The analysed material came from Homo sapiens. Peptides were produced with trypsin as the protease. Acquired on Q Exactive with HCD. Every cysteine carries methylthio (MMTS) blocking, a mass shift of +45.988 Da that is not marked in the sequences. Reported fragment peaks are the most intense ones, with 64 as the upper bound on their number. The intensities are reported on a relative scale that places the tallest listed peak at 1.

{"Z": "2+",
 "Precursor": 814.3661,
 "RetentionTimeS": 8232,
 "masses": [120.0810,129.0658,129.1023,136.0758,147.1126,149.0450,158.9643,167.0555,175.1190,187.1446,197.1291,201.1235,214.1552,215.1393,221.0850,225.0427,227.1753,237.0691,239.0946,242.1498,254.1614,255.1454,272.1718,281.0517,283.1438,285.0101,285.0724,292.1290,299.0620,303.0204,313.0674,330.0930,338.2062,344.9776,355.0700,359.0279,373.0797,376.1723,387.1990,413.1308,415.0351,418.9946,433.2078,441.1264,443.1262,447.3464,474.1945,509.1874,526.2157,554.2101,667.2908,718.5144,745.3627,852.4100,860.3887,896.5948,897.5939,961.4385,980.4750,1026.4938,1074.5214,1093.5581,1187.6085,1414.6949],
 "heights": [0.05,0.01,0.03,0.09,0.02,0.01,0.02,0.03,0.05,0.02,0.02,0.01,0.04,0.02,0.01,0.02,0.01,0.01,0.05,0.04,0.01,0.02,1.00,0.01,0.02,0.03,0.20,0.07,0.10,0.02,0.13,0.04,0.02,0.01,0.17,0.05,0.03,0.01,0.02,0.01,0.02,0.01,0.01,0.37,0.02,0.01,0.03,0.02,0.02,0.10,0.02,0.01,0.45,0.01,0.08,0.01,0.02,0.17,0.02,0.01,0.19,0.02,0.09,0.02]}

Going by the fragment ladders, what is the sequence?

The uncharged mass of the precursor at m/z 814.3661 (2+) is 1626.718 Da.

The y-ion series, read from the C-terminus, with a start of 19.018 (water plus a proton):
y1 175.1190: +156.1012 = R
y2 272.1718: +97.0528 = P
y3 387.1990: +115.0272 = D
y? 745.3627: +358.1637 = an unread stretch
y? 860.3887: +115.0260 = D
y? 961.4385: +101.0498 = T
y? 1074.5214: +113.0829 = L/I
y? 1187.6085: +113.0871 = L/I
From the end of the y ladder to the whole peptide (MH+): 440.12 = an unread stretch

b series, read from the N-terminus, starting from a proton (1.007):
b2 313.0674: +312.0601 = a gap that fits C(+45.99) + Y (order open)
b3 441.1264: +128.0590 = Q
b4 554.2101: +113.0837 = L/I
b5 667.2908: +113.0807 = L/I

These singly charged ions give only part of the sequence: {312.0601}QLLTD{358.1637}DPR. Mass does not tell L from I, so L stands for either.

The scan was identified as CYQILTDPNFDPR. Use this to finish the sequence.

C[Methylthio]Y weighs 312.060, for the gap of 312.0601.
PNF weighs 358.164, for the gap of 358.1637.
Whole peptide: calculated 1626.717 Da, measured 1626.718.

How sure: very strong
Peak identities:
y1 +R	175.1190
y2 +P	272.1718
y3 +D	387.1990
y6 +PNF	745.3627
y7 +D	860.3887
y8 +T	961.4385
y9 +L	1074.5214
y10 +I	1187.6085
b2 +CY	313.0674
b3 +Q	441.1264
b4 +I	554.2101
b5 +L	667.2908
y2-H2O	254.1614
y2-NH3	255.1454
a2	285.0724
a3	413.1308
a4	526.2157
internal-LT-CO	187.1446
internal-LT-H2O	197.1291
internal-QI-CO	214.1552
internal-LT	215.1393
internal-IL	227.1753
internal-QI	242.1498
internal-YQ	292.1290
internal-DPNF	474.1945
Imm-F	120.0810
Imm-Y	136.0758